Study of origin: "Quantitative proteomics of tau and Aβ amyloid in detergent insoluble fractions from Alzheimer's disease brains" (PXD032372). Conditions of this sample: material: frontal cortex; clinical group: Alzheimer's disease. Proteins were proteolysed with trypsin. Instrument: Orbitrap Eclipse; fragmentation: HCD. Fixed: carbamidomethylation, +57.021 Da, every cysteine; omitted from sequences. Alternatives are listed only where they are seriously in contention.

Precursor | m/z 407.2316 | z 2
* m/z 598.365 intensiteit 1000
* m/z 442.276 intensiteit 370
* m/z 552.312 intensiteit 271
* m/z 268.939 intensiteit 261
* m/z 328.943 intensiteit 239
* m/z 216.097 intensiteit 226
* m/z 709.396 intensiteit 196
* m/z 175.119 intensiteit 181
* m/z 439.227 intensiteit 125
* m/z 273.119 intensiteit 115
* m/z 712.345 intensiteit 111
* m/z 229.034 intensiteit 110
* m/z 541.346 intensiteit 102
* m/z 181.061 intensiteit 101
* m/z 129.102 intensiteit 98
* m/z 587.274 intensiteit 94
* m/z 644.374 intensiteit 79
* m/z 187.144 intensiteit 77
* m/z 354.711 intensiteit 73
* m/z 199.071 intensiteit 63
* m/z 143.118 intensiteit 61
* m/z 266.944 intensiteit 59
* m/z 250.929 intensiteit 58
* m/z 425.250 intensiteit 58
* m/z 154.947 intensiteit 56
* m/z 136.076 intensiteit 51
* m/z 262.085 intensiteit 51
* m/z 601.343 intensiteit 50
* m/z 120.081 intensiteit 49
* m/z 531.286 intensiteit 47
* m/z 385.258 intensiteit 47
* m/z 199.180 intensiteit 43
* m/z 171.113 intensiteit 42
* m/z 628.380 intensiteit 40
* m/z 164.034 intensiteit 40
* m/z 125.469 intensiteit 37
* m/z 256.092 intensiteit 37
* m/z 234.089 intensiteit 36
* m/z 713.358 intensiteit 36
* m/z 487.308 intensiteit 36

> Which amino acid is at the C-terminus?
R (arginine).

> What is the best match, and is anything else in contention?
SQGVGPIR (confidence 99%)

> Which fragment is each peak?
175.119 y1, 385.258 y3, 442.276 y4, 541.346 y5, 598.365 y6, 216.097 b2, 273.119 b3, 425.250 y4-NH3, 709.396 y7-NH3, 199.071 b2-NH3, 256.092 b3-NH3

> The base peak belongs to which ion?
The peak at m/z 598.365 comes from y6, that is, the last 6 residues (GVGPIR), charge 1+.

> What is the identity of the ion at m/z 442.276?
Ion: y4. m/z: 442.276. Corresponds to the last 4 residues (GPIR), charge 1+.